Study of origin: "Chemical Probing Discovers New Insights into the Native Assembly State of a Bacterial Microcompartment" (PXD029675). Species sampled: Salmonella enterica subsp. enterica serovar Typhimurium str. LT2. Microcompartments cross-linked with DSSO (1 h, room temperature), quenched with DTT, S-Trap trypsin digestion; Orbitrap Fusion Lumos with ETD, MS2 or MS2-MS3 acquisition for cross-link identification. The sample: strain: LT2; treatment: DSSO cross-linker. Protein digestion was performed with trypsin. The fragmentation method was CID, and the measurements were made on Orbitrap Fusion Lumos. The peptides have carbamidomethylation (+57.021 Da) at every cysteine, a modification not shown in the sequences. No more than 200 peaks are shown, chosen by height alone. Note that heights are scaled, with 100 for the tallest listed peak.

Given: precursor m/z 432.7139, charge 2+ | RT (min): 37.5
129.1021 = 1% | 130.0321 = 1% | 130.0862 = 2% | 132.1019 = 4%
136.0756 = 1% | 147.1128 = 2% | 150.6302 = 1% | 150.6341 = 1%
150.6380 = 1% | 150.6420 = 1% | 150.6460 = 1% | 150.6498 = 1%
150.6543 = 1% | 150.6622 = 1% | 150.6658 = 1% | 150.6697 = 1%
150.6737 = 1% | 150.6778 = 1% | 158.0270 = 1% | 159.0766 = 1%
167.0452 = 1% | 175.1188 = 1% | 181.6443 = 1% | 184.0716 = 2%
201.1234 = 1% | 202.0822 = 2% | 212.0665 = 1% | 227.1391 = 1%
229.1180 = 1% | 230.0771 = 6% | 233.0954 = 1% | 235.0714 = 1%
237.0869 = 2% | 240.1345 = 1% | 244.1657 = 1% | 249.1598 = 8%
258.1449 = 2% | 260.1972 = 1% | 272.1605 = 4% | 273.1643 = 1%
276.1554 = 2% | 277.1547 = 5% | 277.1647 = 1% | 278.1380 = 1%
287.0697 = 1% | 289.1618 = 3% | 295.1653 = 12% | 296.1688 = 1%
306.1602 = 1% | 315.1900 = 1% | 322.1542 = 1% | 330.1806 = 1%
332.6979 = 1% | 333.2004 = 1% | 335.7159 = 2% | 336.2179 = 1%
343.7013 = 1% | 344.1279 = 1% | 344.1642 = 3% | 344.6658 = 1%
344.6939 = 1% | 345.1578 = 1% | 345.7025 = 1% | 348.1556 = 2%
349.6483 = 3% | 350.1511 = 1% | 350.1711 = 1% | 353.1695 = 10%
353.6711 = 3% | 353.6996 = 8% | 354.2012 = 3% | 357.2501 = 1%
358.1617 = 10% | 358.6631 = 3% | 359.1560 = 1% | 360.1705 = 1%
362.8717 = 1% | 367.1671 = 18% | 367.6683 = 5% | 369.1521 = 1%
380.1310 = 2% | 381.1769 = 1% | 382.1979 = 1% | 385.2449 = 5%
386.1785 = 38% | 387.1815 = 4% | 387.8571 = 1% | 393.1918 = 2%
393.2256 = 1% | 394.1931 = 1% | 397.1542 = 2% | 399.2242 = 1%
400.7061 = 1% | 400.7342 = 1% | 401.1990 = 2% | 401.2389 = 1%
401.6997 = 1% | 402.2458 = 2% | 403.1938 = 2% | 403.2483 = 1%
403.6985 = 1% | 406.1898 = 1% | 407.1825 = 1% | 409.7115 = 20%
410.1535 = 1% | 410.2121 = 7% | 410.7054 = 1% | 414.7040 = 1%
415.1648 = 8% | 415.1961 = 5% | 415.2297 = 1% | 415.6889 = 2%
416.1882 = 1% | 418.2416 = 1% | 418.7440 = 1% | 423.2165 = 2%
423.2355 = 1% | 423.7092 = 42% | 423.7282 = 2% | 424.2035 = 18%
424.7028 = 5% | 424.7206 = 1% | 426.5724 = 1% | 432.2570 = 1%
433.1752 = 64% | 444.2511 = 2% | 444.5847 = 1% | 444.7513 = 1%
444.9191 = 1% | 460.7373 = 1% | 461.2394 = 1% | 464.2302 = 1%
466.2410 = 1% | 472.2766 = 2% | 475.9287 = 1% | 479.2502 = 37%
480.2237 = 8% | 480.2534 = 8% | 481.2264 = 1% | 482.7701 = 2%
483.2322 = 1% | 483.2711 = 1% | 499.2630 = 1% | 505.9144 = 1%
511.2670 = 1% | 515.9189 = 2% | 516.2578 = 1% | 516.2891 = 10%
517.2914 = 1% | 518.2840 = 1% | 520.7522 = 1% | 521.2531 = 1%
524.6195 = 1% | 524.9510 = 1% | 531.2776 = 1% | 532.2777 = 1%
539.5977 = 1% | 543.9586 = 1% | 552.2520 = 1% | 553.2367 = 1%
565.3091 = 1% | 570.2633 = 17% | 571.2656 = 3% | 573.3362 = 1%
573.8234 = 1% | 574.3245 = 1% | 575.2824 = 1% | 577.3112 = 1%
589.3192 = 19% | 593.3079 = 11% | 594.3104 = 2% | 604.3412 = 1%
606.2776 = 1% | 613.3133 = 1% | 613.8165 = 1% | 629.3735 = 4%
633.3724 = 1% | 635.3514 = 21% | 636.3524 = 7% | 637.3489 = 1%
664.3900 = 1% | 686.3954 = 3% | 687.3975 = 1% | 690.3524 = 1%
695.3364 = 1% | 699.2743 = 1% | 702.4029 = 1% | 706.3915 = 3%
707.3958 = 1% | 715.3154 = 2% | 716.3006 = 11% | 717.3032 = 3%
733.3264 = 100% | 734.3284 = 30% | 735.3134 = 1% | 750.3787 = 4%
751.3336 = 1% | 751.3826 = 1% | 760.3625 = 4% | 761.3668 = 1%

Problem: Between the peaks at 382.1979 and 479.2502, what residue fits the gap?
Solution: The step is 97.0523; proline (P) has residue mass 97.0528 and matches it.

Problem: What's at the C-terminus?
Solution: Residue: leucine or isoleucine (L/I).

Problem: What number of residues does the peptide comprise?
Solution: Peptide length = 7 residues.

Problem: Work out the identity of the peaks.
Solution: 132.1019 -> y(1) +I; 295.1653 -> y(2) +Y; 382.1979 -> y(3) +S; 479.2502 -> y(4) +P; 635.3514 -> y(5) +R; 750.3787 -> y(6) +D; 230.0771 -> b(2) +ND; 386.1785 -> b(3) +R; 483.2322 -> b(4) +P; 570.2633 -> b(5) +S; 733.3264 -> b(6) +Y; 367.1671 -> b(6)++; 277.1547 -> y(2)-H2O; 461.2394 -> y(4)-H2O; 212.0665 -> b(2)-H2O; 369.1521 -> b(3)-NH3; 552.2520 -> b(5)-H2O; 553.2367 -> b(5)-NH3; 715.3154 -> b(6)-H2O; 716.3006 -> b(6)-NH3; 358.1617 -> b(6)-H2O++; 202.0822 -> a(2); 423.7092 -> precursor-H2O++; 424.2035 -> precursor-NH3++; 348.1556 -> internal-PSY; 136.0756 -> imm. Y; 296.1688 -> y(2) isotope; 358.6631 -> b(6)-H2O++ isotope; 367.6683 -> b(6)++ isotope; 387.1815 -> b(3) isotope; 424.7028 -> precursor-NH3++ isotope; 480.2534 -> y(4) isotope; 571.2656 -> b(5) isotope; 636.3524 -> y(5) isotope; 717.3032 -> b(6)-NH3 isotope; 734.3284 -> b(6) isotope; 751.3826 -> y(6) isotope

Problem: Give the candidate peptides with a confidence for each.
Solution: NDRPSYI
Reliability: 98%